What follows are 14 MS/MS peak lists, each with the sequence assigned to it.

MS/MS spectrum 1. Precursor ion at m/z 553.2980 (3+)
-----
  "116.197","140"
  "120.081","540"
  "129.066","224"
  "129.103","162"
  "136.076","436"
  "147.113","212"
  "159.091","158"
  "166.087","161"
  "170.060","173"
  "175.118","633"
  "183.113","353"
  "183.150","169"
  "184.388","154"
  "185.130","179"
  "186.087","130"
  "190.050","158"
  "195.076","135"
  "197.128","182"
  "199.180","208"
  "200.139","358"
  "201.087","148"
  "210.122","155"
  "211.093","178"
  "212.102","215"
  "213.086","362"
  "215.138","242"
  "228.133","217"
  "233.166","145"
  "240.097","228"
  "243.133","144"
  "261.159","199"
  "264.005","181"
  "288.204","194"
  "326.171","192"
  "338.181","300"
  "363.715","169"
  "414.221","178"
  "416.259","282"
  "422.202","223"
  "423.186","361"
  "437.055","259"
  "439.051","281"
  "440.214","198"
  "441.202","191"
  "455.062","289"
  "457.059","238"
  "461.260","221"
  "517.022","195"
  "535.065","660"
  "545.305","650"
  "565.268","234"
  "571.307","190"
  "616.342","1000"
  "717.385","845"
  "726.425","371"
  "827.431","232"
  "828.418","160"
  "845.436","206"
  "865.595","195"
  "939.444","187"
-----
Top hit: QVETLLEQTAEQLR, 99%
PTMs: none
Molecular formula: C70H120N20O26
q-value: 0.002
Stretches of unproven order: Q1-V2, E3-L5, L6-E7
Peak labels: 175.118 [y1], 288.204 [y2], 416.259 [y3], 545.305 [y4], 616.342 [y5], 717.385 [y6], 845.436 [y7], 228.133 [b2], 571.307 [b5], 827.431 [y7-H2O], 828.418 [y7-NH3], 414.221 [y7-H2O(2+)], 210.122 [b2-H2O], 440.214 [b4-H2O], 441.202 [b4-NH3], 200.139 [a2]

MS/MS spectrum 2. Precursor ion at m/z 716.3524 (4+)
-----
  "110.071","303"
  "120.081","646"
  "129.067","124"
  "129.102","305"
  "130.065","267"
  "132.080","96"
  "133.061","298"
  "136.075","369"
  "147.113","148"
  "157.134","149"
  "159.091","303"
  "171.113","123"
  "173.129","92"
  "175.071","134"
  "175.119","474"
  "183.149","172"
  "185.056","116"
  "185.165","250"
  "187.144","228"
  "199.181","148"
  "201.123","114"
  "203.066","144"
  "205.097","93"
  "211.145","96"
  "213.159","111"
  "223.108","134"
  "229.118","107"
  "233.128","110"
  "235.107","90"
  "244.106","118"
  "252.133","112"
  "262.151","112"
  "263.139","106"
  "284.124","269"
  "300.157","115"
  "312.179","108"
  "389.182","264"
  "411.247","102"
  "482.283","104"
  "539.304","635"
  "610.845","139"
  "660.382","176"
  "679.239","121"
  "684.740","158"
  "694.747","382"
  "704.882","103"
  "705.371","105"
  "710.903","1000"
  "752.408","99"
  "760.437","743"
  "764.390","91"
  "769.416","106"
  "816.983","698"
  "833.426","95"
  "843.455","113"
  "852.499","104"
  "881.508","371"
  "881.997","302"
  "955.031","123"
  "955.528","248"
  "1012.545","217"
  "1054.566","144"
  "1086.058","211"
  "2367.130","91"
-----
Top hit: DSVGWM[+15.9949]M[+15.9949]DFELVTVRPDVTLGAVHR, 99%
PTMs: oxidation on M6 and oxidation on M7
Molecular formula: C125H196N34O39S2
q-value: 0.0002
Stretches of unproven order: D1-S2, V3-M6, R15-D17, V18-L20
Peak labels: 175.119 [y1], 312.179 [y2], 411.247 [y3], 482.283 [y4], 539.304 [y5], 852.499 [y8], 610.845 [y11(2+)], 660.382 [y12(2+)], 710.903 [y13(2+)], 760.437 [y14(2+)], 816.983 [y15(2+)], 881.508 [y16(2+)], 955.031 [y17(2+)], 1012.545 [y18(2+)], 1086.058 [y19(2+)], 203.066 [b2], 233.128 [y4-NH3(2+)], 185.056 [b2-H2O], 284.124 [b3-H2O], 175.071 [a2], 129.067 [GA internal], 171.113 [LG internal], 173.129 [VT-CO internal], 185.165 [LV-CO internal], 201.123 [VT internal], 213.159 [LV internal], 244.106 [GW internal], 110.071 [immonium H], 120.081 [immonium F], 159.091 [immonium W], 955.528 [y17(2+) 13C]

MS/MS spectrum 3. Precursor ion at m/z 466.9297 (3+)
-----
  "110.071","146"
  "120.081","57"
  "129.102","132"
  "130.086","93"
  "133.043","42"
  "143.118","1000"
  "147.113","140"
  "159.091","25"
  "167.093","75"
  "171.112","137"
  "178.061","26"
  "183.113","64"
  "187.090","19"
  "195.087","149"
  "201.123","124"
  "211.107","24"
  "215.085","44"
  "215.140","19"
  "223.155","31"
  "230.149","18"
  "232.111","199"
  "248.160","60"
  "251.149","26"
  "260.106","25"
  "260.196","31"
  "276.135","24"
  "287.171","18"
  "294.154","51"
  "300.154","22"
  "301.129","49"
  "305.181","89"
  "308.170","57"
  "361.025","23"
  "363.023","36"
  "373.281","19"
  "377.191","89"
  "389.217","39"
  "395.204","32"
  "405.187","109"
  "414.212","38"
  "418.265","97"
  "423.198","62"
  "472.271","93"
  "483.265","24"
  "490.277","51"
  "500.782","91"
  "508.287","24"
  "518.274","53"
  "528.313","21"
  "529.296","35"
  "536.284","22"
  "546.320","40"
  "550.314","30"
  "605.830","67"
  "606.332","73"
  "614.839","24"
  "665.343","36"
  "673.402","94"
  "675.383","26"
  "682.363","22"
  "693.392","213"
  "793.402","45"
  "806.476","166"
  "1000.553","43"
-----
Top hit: GIEVGHIFQLGTK, 99%
PTMs: none
Molecular formula: C64H103N17O18
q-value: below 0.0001
Stretches of unproven order: G1-I2
Peak labels: 147.113 [y1], 248.160 [y2], 305.181 [y3], 418.265 [y4], 546.320 [y5], 693.392 [y6], 806.476 [y7], 472.271 [y8(2+)], 1000.553 [y9], 500.782 [y9(2+)], 550.314 [y10(2+)], 614.839 [y11(2+)], 171.112 [b2], 300.154 [b3], 129.102 [y1-H2O], 130.086 [y1-NH3], 230.149 [y2-H2O], 287.171 [y3-H2O], 201.123 [y4-NH3(2+)], 528.313 [y5-H2O], 529.296 [y5-NH3], 675.383 [y6-H2O], 605.830 [y11-H2O(2+)], 143.118 [a2], 167.093 [GH-CO internal], 195.087 [GH internal], 223.155 [HI-CO internal], 251.149 [HI internal], 276.135 [FQ internal], 294.154 [VGH internal], 308.170 [GHI internal], 389.217 [IFQ internal], 423.198 [EVGH internal], 110.071 [immonium H], 120.081 [immonium F], 606.332 [y11-H2O(2+) 13C]

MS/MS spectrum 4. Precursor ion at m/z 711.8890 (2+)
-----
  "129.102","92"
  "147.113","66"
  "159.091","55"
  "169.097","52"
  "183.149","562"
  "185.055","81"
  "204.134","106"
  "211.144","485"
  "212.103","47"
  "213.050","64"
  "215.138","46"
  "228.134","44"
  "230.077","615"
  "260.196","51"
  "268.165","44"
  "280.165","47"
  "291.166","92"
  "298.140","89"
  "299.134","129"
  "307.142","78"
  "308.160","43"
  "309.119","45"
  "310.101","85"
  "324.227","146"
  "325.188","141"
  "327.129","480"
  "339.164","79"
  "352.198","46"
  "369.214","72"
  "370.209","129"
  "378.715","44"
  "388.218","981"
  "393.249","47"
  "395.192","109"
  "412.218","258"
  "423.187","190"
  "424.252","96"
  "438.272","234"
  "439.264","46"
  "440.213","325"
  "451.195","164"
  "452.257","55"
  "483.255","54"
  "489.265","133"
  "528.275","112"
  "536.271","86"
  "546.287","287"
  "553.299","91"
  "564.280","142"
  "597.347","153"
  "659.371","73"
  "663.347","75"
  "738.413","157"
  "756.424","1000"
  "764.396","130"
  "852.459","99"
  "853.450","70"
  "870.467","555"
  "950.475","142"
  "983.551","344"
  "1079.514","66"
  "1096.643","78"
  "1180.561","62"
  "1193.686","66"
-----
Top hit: DNPLLNPLGTPSGK, 90%
PTMs: none
Molecular formula: C62H103N17O21
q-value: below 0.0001
Stretches of unproven order: D1-N2
Peak labels: 147.113 [y1], 204.134 [y2], 291.166 [y3], 388.218 [y4], 489.265 [y5], 546.287 [y6], 659.371 [y7], 756.424 [y8], 378.715 [y8(2+)], 870.467 [y9], 983.551 [y10], 1096.643 [y11], 1193.686 [y12], 597.347 [y12(2+)], 230.077 [b2], 327.129 [b3], 440.213 [b4], 553.299 [b5], 764.396 [b7], 129.102 [y1-H2O], 370.209 [y4-H2O], 528.275 [y6-H2O], 738.413 [y8-H2O], 852.459 [y9-H2O], 213.050 [b2-NH3], 309.119 [b3-H2O], 310.101 [b3-NH3], 423.187 [b4-NH3], 536.271 [b5-NH3], 299.134 [a3], 412.218 [a4], 183.149 [PL-CO internal], 211.144 [PL internal], 212.103 [NP internal], 228.134 [LN internal], 268.165 [PLG internal], 324.227 [PLL internal], 325.188 [NPL internal], 369.214 [PLGT internal], 438.272 [NPLL internal]

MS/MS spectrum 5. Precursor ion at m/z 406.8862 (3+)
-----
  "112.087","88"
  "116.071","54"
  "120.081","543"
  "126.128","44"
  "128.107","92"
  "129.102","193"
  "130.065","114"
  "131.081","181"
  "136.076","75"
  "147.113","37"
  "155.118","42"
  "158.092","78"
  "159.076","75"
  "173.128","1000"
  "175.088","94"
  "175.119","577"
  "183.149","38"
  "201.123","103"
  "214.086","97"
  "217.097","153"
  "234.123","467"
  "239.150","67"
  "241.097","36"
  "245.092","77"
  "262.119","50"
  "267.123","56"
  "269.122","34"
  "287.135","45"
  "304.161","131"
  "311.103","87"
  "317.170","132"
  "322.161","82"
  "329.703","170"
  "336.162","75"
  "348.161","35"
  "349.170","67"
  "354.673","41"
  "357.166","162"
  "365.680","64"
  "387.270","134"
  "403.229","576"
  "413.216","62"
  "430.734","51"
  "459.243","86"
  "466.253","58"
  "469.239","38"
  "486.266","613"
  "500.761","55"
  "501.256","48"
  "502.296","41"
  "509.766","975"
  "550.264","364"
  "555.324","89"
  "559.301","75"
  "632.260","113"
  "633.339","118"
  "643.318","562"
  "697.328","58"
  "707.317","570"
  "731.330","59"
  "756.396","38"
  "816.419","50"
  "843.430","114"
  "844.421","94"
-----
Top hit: TVSASDRDVLR, 99%
PTMs: none
Molecular formula: C49H87N17O19
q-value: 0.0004
Stretches of unproven order: S5-D6, V9-L10
Peak labels: 175.119 [y1], 387.270 [y3], 502.296 [y4], 329.703 [y5(2+)], 430.734 [y7(2+)], 466.253 [y8(2+)], 509.766 [y9(2+)], 559.301 [y10(2+)], 201.123 [b2], 158.092 [y1-NH3], 756.396 [y6-NH3], 843.430 [y7-NH3], 500.761 [y9-H2O(2+)], 501.256 [y9-NH3(2+)], 173.128 [a2], 112.087 [immonium R-NH3]

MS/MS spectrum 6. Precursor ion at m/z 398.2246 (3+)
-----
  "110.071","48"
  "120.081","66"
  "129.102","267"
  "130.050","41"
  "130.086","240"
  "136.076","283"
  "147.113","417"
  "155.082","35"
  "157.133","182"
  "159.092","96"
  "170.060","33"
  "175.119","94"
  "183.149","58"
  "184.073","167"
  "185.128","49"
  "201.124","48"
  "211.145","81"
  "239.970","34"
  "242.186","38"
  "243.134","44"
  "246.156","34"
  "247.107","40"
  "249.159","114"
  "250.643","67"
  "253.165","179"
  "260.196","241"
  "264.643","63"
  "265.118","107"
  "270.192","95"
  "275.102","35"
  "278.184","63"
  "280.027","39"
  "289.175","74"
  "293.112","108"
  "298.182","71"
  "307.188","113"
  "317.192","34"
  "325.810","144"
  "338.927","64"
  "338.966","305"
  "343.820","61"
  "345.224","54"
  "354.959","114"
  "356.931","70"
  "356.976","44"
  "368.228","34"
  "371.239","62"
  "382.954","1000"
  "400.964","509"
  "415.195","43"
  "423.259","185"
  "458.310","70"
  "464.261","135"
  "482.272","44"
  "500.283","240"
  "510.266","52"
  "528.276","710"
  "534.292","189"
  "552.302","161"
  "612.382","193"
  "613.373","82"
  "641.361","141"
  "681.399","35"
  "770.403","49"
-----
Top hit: LREELEYLK, 99%
PTMs: none
Molecular formula: C54H89N13O17
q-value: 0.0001
Stretches of unproven order: L1-R2
Peak labels: 147.113 [y1], 260.196 [y2], 423.259 [y3], 552.302 [y4], 270.192 [b2], 528.276 [b4], 264.643 [b4(2+)], 641.361 [b5], 770.403 [b6], 129.102 [y1-H2O], 130.086 [y1-NH3], 242.186 [y2-H2O], 534.292 [y4-H2O], 253.165 [b2-NH3], 510.266 [b4-H2O], 371.239 [a3], 500.283 [a4], 415.195 [REE internal], 136.076 [immonium Y]

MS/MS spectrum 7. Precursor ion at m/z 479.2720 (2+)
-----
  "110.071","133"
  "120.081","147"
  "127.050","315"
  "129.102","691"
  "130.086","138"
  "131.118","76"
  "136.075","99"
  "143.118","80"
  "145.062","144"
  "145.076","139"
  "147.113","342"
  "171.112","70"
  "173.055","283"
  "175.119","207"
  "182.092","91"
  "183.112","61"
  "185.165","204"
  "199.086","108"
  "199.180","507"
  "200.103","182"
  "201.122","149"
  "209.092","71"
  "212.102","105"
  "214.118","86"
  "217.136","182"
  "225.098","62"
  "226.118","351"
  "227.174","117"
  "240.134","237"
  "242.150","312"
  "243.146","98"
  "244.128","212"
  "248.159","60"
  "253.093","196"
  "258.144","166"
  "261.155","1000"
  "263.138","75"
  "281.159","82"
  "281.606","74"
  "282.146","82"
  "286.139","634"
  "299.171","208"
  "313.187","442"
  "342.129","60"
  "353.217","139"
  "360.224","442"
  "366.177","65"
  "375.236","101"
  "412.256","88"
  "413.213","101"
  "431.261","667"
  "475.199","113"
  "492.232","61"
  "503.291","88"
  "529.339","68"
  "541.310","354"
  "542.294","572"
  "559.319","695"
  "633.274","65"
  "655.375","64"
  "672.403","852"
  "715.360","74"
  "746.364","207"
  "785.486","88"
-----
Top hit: GDIIQAVNK, 99%
PTMs: none
Molecular formula: C41H72N12O14
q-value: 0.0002
Stretches of unproven order: G1-D2
Peak labels: 147.113 [y1], 261.155 [y2], 360.224 [y3], 431.261 [y4], 559.319 [y5], 672.403 [y6], 785.486 [y7], 173.055 [b2], 286.139 [b3], 129.102 [y1-H2O], 130.086 [y1-NH3], 243.146 [y2-H2O], 244.128 [y2-NH3], 542.294 [y5-NH3], 655.375 [y6-NH3], 145.062 [a2], 258.144 [a3], 143.118 [AV-CO internal], 171.112 [AV internal], 199.180 [II-CO internal], 200.103 [QA internal], 214.118 [VN internal], 227.174 [II internal], 242.150 [IQ internal], 299.171 [QAV internal], 313.187 [IQA internal], 412.256 [IQAV internal], 413.213 [QAVN internal]

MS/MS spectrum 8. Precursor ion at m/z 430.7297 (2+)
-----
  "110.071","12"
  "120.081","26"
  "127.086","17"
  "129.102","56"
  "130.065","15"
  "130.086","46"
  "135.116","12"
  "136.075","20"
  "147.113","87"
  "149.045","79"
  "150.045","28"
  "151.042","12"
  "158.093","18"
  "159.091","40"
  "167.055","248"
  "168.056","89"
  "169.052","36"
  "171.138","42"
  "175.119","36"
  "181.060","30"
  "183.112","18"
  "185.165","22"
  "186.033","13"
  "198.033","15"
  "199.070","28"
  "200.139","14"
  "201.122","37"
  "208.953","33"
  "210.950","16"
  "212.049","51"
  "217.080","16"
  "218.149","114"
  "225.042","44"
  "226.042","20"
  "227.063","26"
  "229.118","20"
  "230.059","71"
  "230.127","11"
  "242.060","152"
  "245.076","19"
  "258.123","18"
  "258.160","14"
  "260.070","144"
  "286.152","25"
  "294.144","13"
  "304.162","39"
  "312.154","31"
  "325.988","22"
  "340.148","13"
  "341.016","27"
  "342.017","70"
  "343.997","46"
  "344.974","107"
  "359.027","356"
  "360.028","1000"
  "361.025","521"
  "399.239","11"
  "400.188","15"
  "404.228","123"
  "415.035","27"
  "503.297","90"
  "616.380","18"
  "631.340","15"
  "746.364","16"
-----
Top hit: EDIVWAK, 90%
PTMs: none
Molecular formula: C40H61N9O12
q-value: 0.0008
Stretches of unproven order: E1-D2
Peak labels: 147.113 [y1], 218.149 [y2], 404.228 [y3], 503.297 [y4], 616.380 [y5], 245.076 [b2], 129.102 [y1-H2O], 130.086 [y1-NH3], 200.139 [y2-H2O], 201.122 [y2-NH3], 227.063 [b2-H2O], 340.148 [b3-H2O], 217.080 [a2], 159.091 [immonium W]

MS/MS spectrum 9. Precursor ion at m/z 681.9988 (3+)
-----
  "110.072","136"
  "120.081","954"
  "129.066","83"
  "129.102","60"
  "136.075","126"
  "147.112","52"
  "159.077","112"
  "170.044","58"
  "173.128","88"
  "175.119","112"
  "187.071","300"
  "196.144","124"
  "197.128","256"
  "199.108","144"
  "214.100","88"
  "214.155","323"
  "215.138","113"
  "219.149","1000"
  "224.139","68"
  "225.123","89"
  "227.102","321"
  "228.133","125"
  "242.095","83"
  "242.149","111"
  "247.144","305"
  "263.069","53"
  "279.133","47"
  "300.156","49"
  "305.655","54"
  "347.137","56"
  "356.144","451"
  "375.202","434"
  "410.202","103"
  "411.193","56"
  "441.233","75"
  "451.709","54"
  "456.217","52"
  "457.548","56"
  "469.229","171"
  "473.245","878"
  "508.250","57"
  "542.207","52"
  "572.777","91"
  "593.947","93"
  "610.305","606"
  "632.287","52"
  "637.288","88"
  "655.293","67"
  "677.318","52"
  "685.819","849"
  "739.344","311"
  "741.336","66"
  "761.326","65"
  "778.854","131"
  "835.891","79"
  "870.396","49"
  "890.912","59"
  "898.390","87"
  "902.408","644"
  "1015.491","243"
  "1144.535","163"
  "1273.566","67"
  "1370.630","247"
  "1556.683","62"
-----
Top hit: FVQIGEPEEIYEHPNSR, 99%
PTMs: none
Molecular formula: C91H134N24O30
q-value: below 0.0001
Stretches of unproven order: F1-V2, G5-E6, P14-S16
Peak labels: 175.119 [y1], 473.245 [y4], 610.305 [y5], 305.655 [y5(2+)], 739.344 [y6], 902.408 [y7], 451.709 [y7(2+)], 1015.491 [y8], 508.250 [y8(2+)], 1144.535 [y9], 572.777 [y9(2+)], 1273.566 [y10], 637.288 [y10(2+)], 1370.630 [y11], 685.819 [y11(2+)], 1556.683 [y13], 778.854 [y13(2+)], 247.144 [b2], 375.202 [b3], 456.217 [y4-NH3], 741.336 [y12-H2O(2+)], 890.912 [y15-NH3(2+)], 219.149 [a2], 159.077 [GE-CO internal], 187.071 [GE internal], 199.108 [EP-CO internal], 214.155 [QI-CO internal], 227.102 [EP internal], 228.133 [VQ internal], 242.149 [QI internal], 300.156 [IGE internal], 356.144 [EPE internal], 469.229 [PEEI internal], 632.287 [PEEIY internal], 110.072 [immonium H], 120.081 [immonium F], 136.075 [immonium Y]

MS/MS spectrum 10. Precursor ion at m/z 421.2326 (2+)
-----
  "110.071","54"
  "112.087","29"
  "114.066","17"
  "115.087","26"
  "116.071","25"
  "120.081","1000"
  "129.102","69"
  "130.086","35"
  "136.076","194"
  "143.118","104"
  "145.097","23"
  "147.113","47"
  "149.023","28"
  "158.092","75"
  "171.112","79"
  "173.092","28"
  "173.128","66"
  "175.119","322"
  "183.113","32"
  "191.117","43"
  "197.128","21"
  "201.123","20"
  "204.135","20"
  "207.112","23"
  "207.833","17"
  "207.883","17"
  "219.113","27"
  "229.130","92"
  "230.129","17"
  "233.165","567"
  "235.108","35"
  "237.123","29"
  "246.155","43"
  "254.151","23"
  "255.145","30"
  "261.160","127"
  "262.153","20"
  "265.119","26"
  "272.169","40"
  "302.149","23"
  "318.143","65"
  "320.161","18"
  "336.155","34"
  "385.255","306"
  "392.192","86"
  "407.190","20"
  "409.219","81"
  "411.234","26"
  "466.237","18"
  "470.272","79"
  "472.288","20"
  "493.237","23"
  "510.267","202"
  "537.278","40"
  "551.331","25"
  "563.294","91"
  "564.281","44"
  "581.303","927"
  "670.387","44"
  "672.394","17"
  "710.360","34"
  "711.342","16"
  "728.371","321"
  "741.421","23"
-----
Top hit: LFATYAR, 99%
PTMs: none
Molecular formula: C40H60N10O10
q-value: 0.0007
Stretches of unproven order: none
Peak labels: 175.119 [y1], 246.155 [y2], 409.219 [y3], 510.267 [y4], 581.303 [y5], 728.371 [y6], 261.160 [b2], 158.092 [y1-NH3], 229.130 [y2-NH3], 392.192 [y3-NH3], 493.237 [y4-NH3], 563.294 [y5-H2O], 564.281 [y5-NH3], 710.360 [y6-H2O], 711.342 [y6-NH3], 233.165 [a2], 145.097 [AT-CO internal], 173.092 [AT internal], 191.117 [FA-CO internal], 207.112 [YA-CO internal], 219.113 [FA internal], 235.108 [YA internal], 237.123 [TY-CO internal], 265.119 [TY internal], 302.149 [FAT-H2O internal], 318.143 [ATY-H2O internal], 320.161 [FAT internal], 336.155 [ATY internal], 407.190 [ATYA internal], 112.087 [immonium R-NH3], 120.081 [immonium F], 136.076 [immonium Y]

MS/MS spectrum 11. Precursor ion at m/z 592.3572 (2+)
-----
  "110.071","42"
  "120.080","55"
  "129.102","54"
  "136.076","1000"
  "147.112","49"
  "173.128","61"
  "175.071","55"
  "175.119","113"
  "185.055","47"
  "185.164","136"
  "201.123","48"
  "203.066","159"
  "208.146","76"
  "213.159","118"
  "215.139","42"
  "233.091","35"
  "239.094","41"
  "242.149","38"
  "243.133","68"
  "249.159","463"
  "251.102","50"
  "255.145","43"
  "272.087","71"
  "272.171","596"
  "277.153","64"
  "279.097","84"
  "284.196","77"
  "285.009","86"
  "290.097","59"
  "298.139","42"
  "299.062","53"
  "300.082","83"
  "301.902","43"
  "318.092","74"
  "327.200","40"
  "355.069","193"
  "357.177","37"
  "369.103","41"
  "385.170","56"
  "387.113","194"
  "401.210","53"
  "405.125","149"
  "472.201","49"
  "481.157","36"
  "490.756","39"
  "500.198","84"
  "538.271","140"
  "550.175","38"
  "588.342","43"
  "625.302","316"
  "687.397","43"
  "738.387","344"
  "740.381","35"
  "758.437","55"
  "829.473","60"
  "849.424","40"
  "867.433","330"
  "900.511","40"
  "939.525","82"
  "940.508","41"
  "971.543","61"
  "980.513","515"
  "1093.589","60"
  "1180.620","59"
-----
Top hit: VLAAAAVLEQAK, 90%
PTMs: none
Molecular formula: C53H94N14O16
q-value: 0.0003
Stretches of unproven order: V1-L2, V7-A11
Peak labels: 147.112 [y1], 687.397 [y6], 758.437 [y7], 829.473 [y8], 900.511 [y9], 971.543 [y10], 213.159 [b2], 284.196 [b3], 129.102 [y1-H2O], 201.123 [y2-NH3], 185.164 [a2]

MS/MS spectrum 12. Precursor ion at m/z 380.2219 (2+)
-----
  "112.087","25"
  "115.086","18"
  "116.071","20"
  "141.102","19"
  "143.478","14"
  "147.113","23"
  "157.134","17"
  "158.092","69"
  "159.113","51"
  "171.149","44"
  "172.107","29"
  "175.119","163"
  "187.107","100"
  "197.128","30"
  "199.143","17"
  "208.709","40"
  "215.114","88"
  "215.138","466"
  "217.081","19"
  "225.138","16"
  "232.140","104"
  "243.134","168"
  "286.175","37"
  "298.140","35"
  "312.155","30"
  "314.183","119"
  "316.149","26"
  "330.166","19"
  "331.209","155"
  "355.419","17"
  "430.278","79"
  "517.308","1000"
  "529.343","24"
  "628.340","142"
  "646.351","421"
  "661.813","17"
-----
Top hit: IESVVGR, 99%
PTMs: none
Molecular formula: C32H58N10O11
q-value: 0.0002
Stretches of unproven order: none
Peak labels: 175.119 [y1], 232.140 [y2], 331.209 [y3], 430.278 [y4], 517.308 [y5], 646.351 [y6], 243.134 [b2], 330.166 [b3], 158.092 [y1-NH3], 215.114 [y2-NH3], 314.183 [y3-NH3], 628.340 [y6-H2O], 312.155 [b3-H2O], 215.138 [a2], 159.113 [SV-CO internal], 171.149 [VV-CO internal], 187.107 [SV internal], 199.143 [VV internal], 217.081 [ES internal], 286.175 [SVV internal], 298.140 [ESV-H2O internal], 316.149 [ESV internal], 112.087 [immonium R-NH3]

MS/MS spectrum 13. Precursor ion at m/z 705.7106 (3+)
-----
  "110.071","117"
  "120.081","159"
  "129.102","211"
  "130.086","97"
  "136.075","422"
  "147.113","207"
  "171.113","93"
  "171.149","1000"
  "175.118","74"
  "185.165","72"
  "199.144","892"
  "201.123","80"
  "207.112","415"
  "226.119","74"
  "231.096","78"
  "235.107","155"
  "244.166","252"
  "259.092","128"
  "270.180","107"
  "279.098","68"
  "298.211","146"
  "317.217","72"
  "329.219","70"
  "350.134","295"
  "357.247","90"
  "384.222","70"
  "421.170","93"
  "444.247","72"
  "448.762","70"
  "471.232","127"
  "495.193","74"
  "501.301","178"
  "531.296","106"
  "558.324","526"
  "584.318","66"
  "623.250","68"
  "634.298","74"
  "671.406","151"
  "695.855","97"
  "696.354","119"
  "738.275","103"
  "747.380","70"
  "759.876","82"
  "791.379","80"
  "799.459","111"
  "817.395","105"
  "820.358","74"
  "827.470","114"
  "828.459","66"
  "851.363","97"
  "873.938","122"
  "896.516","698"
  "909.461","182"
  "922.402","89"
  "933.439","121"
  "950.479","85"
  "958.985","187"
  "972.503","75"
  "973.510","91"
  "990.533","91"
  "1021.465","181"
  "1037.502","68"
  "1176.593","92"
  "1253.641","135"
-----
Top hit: VVVAIDAGHGGQDPGAIGPSGLK, 99%
PTMs: none
Molecular formula: C92H151N27O30
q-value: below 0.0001
Stretches of unproven order: A7-G8, G10-D13, G15-A16, P19-S20, G21-L22
Peak labels: 147.113 [y1], 317.217 [y3], 501.301 [y5], 558.324 [y6], 671.406 [y7], 799.459 [y9], 896.516 [y10], 448.762 [y10(2+)], 1253.641 [y14], 695.855 [y15(2+)], 759.876 [y17(2+)], 817.395 [y18(2+)], 873.938 [y19(2+)], 909.461 [y20(2+)], 958.985 [y21(2+)], 199.144 [b2], 298.211 [b3], 129.102 [y1-H2O], 130.086 [y1-NH3], 950.479 [y21-NH3(2+)], 171.149 [a2], 171.113 [VA internal], 226.119 [PGA internal], 270.180 [VVA internal], 110.071 [immonium H], 696.354 [y15(2+) 13C]

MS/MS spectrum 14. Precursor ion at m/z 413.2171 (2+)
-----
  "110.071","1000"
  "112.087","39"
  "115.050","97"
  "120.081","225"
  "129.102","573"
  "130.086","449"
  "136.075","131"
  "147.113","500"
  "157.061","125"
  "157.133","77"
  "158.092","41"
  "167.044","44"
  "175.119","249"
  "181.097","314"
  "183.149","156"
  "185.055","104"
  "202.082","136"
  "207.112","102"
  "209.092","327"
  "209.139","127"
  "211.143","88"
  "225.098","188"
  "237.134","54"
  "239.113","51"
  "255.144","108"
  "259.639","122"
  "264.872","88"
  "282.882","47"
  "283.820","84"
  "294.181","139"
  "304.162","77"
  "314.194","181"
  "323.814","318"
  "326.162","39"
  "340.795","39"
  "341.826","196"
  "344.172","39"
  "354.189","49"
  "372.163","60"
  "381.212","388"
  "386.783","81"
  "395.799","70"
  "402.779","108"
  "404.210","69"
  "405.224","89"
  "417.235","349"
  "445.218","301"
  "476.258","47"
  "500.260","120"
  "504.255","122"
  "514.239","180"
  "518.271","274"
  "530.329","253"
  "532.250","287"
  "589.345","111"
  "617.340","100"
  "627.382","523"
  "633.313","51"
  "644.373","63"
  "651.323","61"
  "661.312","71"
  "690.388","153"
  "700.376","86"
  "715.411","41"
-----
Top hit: [-17.0265]-QPVHSFK, 99%
PTMs: cyclisation to pyroglutamate on the N-terminus
Molecular formula: C39H56N10O10
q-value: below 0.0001
Stretches of unproven order: Q1-P2
Peak labels: 147.113 [y1], 294.181 [y2], 381.212 [y3], 518.271 [y4], 259.639 [y4(2+)], 617.340 [y5], 209.092 [b2], 445.218 [b4], 532.250 [b5], 129.102 [y1-H2O], 130.086 [y1-NH3], 500.260 [y4-H2O], 514.239 [b5-H2O], 661.312 [b6-H2O], 181.097 [a2], 504.255 [a5], 404.210 [precursor-H2O(2+)], 209.139 [VH-CO internal], 225.098 [HS internal], 237.134 [VH internal], 372.163 [HSF internal], 110.071 [immonium H], 120.081 [immonium F]

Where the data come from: The proteins underwent trypsin digestion. Instrument used: Q Exactive. Fragmentation used: HCD.